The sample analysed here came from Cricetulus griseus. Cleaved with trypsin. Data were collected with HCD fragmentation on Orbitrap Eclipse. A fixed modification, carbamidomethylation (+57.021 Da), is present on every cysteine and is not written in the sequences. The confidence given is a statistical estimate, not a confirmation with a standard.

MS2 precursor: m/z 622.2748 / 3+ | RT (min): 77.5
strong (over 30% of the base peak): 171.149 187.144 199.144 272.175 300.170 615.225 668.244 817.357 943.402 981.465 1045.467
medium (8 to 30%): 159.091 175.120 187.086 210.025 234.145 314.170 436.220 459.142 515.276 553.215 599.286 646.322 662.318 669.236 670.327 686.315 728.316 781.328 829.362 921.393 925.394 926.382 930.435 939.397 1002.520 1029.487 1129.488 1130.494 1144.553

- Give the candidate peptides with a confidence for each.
  - KGTDIM(+15.99)YTGTIDCW(+31.99)R [high]

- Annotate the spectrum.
  159.09 [imm W], 175.12 [y1], 515.28 [b5], 553.22 [y3], 599.29 [b11^2], 662.32 [b6], 668.24 [y4], 728.32 [b13-17^2], 781.33 [y5], 921.39 [y7-18], 939.40 [y7]

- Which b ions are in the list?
  b5, b6 and b11.